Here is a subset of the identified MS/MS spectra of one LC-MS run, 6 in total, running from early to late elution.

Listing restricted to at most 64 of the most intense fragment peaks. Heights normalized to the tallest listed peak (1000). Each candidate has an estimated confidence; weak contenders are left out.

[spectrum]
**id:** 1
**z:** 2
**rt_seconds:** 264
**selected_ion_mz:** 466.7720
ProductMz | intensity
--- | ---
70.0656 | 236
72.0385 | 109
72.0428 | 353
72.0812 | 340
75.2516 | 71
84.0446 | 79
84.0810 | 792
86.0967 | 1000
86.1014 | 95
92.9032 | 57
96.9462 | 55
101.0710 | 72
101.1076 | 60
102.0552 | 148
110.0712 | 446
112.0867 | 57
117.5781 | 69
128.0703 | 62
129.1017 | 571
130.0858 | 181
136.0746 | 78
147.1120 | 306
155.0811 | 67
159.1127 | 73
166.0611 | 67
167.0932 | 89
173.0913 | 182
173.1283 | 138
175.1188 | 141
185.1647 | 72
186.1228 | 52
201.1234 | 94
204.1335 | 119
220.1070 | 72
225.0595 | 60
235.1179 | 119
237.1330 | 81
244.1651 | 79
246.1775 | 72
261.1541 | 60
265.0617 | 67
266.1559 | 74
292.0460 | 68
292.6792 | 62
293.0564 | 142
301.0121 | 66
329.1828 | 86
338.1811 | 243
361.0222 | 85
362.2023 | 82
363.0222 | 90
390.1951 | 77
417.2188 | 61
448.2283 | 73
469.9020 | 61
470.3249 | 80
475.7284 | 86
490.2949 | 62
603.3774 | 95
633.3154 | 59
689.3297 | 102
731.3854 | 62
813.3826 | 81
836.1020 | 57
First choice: LSELKTNK 99%
Chemical formula: C40H73N11O14; Mass error: -4.7 ppm; Share of listed intensity explained: 41%; Bonds covered: 6 of 7
Matched peaks: 84.0446 imm. E-H2O | 84.0810 imm. K-NH3 | 86.0967 imm. L/I | 101.1076 imm. K | 102.0552 imm. E | 129.1017 y1-H2O | 130.0858 y1-NH3 | 147.1120 y1 | 173.1283 a2 | 201.1234 b2 | 261.1541 y2 | 362.2023 y3 | 490.2949 y4 | 603.3774 y5

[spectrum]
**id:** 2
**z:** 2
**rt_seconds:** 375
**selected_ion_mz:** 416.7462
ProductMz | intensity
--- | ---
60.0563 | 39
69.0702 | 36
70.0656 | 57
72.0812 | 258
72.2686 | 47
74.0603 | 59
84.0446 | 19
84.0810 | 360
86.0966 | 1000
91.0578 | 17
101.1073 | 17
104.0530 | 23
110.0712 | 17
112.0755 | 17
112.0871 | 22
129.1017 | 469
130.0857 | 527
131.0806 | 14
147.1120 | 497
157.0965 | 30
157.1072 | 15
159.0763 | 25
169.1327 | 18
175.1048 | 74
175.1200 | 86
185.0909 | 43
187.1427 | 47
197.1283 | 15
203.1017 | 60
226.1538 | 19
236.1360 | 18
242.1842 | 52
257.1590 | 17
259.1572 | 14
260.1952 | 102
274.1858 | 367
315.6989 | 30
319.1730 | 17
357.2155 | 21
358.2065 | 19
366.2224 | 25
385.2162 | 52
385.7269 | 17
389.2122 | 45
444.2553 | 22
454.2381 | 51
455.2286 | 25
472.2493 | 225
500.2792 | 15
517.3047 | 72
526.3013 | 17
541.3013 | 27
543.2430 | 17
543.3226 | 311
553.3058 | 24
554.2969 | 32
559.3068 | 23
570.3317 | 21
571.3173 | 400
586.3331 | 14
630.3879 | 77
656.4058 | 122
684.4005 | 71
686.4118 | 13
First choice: TTLKDVR 99%
Chemical formula: C35H65N11O12; Mass error: -4.3 ppm; Share of listed intensity explained: 43%; Bonds covered: 6 of 6
Matched peaks: 72.0812 imm. V | 74.0603 a1 | 84.0810 imm. K-NH3 | 86.0966 imm. L/I | 101.1073 imm. K | 112.0871 imm. R-NH3 | 157.1072 y1-H2O | 175.1048 a2 | 175.1200 y1 | 185.0909 b2-H2O | 203.1017 b2 | 257.1590 y2-NH3 | 259.1572 y4++ | 274.1858 y2 | 315.6989 y5++ | 357.2155 y6-H2O++ | 366.2224 y6++ | 389.2122 y3 | 500.2792 y4-NH3 | 517.3047 y4 | 541.3013 b5-H2O | 559.3068 b5 | 630.3879 y5
Another precursor seems to contribute: RVESVIK [z=2] - 147.1120 y1 | 260.1952 y2 | 385.2162 b3 | 472.2493 b4 | 571.3173 b5 | 684.4005 b6

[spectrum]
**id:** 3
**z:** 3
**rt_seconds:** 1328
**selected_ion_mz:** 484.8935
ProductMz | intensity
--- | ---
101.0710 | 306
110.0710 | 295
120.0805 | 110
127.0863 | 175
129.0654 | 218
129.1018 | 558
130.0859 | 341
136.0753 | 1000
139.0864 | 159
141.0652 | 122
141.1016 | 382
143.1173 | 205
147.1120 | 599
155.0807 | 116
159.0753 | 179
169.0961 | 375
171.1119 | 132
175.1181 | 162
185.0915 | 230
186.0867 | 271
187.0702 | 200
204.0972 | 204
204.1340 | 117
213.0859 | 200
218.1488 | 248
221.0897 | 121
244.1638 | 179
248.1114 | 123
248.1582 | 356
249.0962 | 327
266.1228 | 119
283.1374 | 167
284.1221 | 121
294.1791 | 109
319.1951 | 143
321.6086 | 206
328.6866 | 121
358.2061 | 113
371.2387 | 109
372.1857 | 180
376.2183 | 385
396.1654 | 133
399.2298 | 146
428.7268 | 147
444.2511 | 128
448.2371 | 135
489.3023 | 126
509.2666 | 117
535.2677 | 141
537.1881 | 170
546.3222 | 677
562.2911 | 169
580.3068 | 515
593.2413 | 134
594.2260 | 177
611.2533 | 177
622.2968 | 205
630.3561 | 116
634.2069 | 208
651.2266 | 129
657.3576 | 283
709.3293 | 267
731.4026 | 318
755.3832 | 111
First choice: YGSNDNAGQGLGTAK 99%
Chemical formula: C59H93N19O24; Mass error: -3.7 ppm; Share of listed intensity explained: 40%; Bonds covered: 10 of 14
Matched peaks: 101.0710 imm. Q | 129.1018 y1-H2O | 130.0859 y1-NH3 | 136.0753 imm. Y | 147.1120 y1 | 218.1488 y2 | 221.0897 b2 | 319.1951 y3 | 328.6866 y7-H2O++ | 358.2061 y4-H2O | 376.2183 y4 | 489.3023 y5 | 537.1881 b5 | 546.3222 y6 | 634.2069 b6-NH3 | 651.2266 b6 | 657.3576 y7-NH3 | 731.4026 y8

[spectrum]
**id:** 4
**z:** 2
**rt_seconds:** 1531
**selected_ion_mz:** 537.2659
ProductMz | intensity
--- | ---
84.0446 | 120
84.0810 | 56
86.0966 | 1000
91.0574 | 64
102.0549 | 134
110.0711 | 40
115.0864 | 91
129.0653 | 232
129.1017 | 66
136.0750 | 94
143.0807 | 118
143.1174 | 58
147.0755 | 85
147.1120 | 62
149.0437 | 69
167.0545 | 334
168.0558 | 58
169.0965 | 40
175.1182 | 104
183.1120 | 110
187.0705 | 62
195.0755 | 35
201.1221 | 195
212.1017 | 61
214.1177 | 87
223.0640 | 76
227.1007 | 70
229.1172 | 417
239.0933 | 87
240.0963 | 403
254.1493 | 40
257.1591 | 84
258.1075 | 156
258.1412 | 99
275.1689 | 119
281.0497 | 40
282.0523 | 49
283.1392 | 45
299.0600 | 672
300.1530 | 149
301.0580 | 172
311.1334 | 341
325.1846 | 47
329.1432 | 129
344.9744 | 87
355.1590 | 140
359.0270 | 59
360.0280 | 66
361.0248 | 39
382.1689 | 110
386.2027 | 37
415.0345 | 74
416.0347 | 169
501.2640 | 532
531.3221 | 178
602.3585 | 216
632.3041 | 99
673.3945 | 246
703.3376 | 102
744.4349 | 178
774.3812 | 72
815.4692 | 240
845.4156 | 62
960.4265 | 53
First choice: IDAAAMPEQK 99%
Chemical formula: C45H76N12O16S; Mass error: -4.7 ppm; Share of listed intensity explained: 43%; Bonds covered: 8 of 9
Matched peaks: 84.0446 imm. E-H2O | 84.0810 imm. K-NH3 | 86.0966 imm. L/I | 102.0549 imm. E | 129.1017 y1-H2O | 147.1120 y1 | 201.1221 a2 | 214.1177 AAA internal | 229.1172 b2 | 257.1591 y2-H2O | 258.1075 DAA internal | 258.1412 y2-NH3 | 275.1689 y2 | 300.1530 b3 | 329.1432 DAAA internal | 355.1590 PEQ internal | 386.2027 y3-H2O | 501.2640 y4 | 632.3041 y5 | 703.3376 y6 | 774.3812 y7 | 845.4156 y8 | 960.4265 y9

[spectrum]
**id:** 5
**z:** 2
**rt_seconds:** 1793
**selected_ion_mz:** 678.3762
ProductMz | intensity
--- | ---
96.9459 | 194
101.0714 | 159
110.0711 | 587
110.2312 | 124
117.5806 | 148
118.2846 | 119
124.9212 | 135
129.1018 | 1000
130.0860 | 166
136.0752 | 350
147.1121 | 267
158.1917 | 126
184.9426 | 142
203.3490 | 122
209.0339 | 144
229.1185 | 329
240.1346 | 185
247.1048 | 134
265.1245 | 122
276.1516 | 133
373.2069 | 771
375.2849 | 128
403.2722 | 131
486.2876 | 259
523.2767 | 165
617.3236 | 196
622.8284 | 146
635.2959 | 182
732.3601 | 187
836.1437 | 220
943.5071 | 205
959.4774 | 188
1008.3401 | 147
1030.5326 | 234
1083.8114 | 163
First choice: KQGVLAASDLPEK 90%
Chemical formula: C59H102N16O20; Mass error: -5.7 ppm; Share of listed intensity explained: 39%; Bonds covered: 5 of 12
Matched peaks: 101.0714 imm. Q | 129.1018 y1-H2O | 130.0860 y1-NH3 | 147.1121 y1 | 240.1346 b2-NH3 | 276.1516 y2 | 373.2069 y3 | 486.2876 y4 | 943.5071 y9

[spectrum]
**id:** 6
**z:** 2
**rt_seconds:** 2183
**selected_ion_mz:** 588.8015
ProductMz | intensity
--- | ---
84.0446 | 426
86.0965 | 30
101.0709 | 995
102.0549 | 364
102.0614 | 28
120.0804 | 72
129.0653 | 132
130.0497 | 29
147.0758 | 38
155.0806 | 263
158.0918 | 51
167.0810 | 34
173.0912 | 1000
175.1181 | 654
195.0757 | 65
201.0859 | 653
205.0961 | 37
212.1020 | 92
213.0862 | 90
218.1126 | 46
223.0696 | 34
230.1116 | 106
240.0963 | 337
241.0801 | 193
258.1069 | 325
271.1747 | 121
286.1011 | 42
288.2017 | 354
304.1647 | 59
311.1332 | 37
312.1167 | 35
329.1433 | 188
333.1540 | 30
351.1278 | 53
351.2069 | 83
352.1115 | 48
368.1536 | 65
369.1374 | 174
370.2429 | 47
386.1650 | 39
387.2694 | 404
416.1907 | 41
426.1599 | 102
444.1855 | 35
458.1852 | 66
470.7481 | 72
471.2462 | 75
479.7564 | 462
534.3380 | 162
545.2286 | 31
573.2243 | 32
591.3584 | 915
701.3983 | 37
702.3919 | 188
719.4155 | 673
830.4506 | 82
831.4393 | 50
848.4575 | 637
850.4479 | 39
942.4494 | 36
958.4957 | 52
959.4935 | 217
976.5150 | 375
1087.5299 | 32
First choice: AEQEQGFVIR 99%
Chemical formula: C51H81N15O17; Mass error: -4.3 ppm; Share of listed intensity explained: 83%; Bonds covered: 8 of 9
Matched peaks: 84.0446 imm. E-H2O | 86.0965 imm. L/I | 101.0709 imm. Q | 102.0549 imm. E | 120.0804 imm. F | 158.0918 y1-NH3 | 173.0912 a2 | 175.1181 y1 | 201.0859 b2 | 205.0961 GF internal | 230.1116 EQ-CO internal | 240.0963 EQ-H2O internal | 258.1069 EQ internal | 271.1747 y2-NH3 | 288.2017 y2 | 304.1647 GFV internal | 311.1332 b3-H2O | 312.1167 b3-NH3 | 329.1433 b3 | 333.1540 QGF internal | 368.1536 QEQ-H2O internal | 370.2429 y3-NH3 | 386.1650 QEQ internal | 387.2694 y3 | 458.1852 b4 | 479.7564 y8-H2O++ | 534.3380 y4 | 591.3584 y5 | 702.3919 y6-NH3 | 719.4155 y6 | 830.4506 y7-H2O | 831.4393 y7-NH3 | 848.4575 y7 | 959.4935 y8-NH3 | 976.5150 y8

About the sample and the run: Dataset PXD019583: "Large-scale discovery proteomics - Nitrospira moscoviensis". The sample originates from Nitrospira moscoviensis. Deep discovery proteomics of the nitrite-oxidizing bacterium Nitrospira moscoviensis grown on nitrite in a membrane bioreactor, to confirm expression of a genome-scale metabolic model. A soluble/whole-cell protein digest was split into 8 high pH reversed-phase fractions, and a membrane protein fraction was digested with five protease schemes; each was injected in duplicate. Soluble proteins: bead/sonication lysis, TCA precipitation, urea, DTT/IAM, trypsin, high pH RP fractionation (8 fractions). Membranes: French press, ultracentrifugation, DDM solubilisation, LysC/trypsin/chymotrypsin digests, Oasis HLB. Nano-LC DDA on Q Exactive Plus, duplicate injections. Sample conditions: run type: fraction series; strain: M-1; genome: NZ_CP011801.1; material: cells; medium: NOB mineral salts medium with nitrite; setting: membrane bioreactor, steady state; extract: soluble protein fraction, high pH reversed-phase fractionated; fraction: high pH fraction 2. The peptides result from digestion with trypsin.